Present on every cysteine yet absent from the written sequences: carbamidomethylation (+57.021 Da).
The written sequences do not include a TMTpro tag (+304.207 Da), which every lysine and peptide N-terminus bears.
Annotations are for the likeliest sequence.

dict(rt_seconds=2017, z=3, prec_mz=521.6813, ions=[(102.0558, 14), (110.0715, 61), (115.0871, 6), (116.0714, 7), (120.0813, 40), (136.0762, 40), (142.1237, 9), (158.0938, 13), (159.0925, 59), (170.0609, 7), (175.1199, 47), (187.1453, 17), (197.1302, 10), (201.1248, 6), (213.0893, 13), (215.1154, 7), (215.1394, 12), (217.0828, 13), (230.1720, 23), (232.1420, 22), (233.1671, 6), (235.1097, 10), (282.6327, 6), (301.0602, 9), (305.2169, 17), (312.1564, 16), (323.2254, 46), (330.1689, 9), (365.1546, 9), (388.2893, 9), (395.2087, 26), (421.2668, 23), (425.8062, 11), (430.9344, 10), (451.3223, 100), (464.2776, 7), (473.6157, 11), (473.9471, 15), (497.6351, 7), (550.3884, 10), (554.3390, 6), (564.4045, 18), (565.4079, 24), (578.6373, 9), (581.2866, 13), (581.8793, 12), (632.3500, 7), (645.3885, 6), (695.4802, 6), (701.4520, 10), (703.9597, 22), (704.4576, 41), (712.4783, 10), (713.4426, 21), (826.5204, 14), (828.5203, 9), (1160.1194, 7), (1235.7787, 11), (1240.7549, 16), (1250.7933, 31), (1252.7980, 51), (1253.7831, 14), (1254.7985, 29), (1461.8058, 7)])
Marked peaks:
  175.1199 y1+
  826.5204 y7+
  425.8062 b2++
  581.8793 b5++
  158.0938 y1-NH3+
  305.2169 intact tag
Candidate sequences: {"KLPNTLLR": 0.90}
PTMs: only the fixed ones
Elemental formula: C59[13C]14H129N15[15N]4O17
Calculated mass: 1562.0165 Da
Bonds covered: 4 of 7
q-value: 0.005

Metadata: Organism: Mus musculus. The sample: material: medial prefrontal cortex. For digestion, trypsin was used. Instrument = Orbitrap Fusion Lumos.